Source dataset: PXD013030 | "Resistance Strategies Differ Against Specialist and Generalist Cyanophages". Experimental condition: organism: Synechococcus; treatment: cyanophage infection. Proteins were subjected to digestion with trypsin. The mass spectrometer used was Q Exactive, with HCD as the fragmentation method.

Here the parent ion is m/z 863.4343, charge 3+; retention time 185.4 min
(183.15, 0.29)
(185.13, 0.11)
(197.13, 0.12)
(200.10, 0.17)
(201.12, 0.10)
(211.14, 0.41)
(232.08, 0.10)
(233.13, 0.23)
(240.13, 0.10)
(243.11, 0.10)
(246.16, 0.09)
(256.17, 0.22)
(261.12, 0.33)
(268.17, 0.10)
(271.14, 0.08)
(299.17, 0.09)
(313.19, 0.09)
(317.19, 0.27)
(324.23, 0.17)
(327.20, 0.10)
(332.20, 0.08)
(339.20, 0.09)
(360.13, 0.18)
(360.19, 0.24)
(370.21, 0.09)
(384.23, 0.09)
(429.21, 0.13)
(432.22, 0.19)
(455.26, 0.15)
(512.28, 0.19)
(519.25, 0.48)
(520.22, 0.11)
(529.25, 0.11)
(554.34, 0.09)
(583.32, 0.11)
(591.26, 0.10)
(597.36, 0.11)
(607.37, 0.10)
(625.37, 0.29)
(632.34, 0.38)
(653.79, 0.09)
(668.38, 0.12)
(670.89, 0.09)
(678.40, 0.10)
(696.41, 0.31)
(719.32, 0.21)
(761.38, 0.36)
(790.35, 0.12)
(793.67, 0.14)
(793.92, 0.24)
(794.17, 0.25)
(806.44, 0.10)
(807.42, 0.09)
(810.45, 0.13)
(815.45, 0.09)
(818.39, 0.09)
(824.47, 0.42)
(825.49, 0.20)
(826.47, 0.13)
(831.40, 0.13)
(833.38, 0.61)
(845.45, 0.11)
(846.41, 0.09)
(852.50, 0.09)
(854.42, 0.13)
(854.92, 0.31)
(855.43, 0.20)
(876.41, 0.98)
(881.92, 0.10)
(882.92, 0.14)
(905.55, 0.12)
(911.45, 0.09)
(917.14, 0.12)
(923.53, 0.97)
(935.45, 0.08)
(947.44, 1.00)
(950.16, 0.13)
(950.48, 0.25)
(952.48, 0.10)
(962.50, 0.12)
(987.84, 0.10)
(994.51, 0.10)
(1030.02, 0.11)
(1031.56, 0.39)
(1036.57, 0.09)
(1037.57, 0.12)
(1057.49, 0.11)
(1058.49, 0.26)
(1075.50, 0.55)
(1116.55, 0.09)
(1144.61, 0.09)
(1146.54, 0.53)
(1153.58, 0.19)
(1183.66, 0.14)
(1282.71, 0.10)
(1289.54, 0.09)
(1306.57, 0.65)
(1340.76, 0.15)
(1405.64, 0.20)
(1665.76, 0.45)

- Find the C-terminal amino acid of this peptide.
  R, that is, arginine.

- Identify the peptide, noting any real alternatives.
  1. AALAGAGLAQVPYVC(cam)AQADELSDAAR, probability 99%

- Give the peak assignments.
  246.16 y2 | 317.19 y3 | 432.22 y4 | 519.25 y5 | 632.34 y6 | 761.38 y7 | 876.41 y8 | 947.44 y9 | 1075.50 y10 | 1146.54 y11 | 1306.57 y12 | 653.79 y12^2+ | 1405.64 y13 | 1665.76 y15 | 833.38 y15^2+ | 882.92 y16^2+ | 256.17 b3 | 327.20 b4 | 384.23 b5 | 455.26 b6 | 512.28 b7 | 625.37 b8 | 696.41 b9 | 824.47 b10 | 923.53 b11 | 1183.66 b13 | 1282.71 b14 | 1057.49 y10-18 | 1058.49 y10-17 | 529.25 y10-18^2+ | 1289.54 y12-17 | 678.40 b9-18 | 185.13 internal AL | 197.13 internal VP | 200.10 internal AQ | 201.12 internal LS | 232.08 internal C(cam)A | 233.13 internal PY-28 | 261.12 internal PY | 271.14 internal AQA | 299.17 internal AQV | 313.19 internal LAQ | 360.13 internal C(cam)AQ | 360.19 internal VPY | 370.21 internal GLAQ | 591.26 internal PYVC(cam)A | 719.32 internal PYVC(cam)AQ

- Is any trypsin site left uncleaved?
  There are none.